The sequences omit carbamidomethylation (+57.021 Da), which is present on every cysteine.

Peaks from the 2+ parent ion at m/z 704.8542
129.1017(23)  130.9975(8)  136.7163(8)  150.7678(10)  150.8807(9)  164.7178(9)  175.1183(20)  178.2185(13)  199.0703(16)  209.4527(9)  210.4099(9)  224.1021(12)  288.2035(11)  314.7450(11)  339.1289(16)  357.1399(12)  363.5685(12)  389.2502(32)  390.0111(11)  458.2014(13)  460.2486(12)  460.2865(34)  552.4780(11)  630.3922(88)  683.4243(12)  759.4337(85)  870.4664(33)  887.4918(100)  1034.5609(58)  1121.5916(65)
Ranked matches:
  ESASFQEGLATLR	almost certain
PTMs: none
Theoretical neutral mass: 1407.6994 Da
Share of listed intensity explained: 73%
From protein: Peptidase family M3 Oligopeptidase A (Fjoh_0429, A5FMU9)
Protein positions: 535-547
Taxon: Flavobacterium johnsoniae
Neutral mass: 1407.694 Da
Order not shown by the fragments: E1-A3, G8-L9
Interpreted peaks: 175.1183 -> y1 | 288.2035 -> y2 | 389.2502 -> y3 | 460.2865 -> y4 | 630.3922 -> y6 | 759.4337 -> y7 | 887.4918 -> y8 | 1034.5609 -> y9 | 1121.5916 -> y10 | 870.4664 -> y8-17 | 199.0703 -> b2-18 | 357.1399 -> b4-18

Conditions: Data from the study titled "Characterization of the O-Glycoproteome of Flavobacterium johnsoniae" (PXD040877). Derived from Flavobacterium johnsoniae UW101. Sample details: strain: UW101; extract: SDS-PAGE gel bands, trypsin digest. Digestion of the proteins employed trypsin. Source instrument: Orbitrap Fusion Lumos.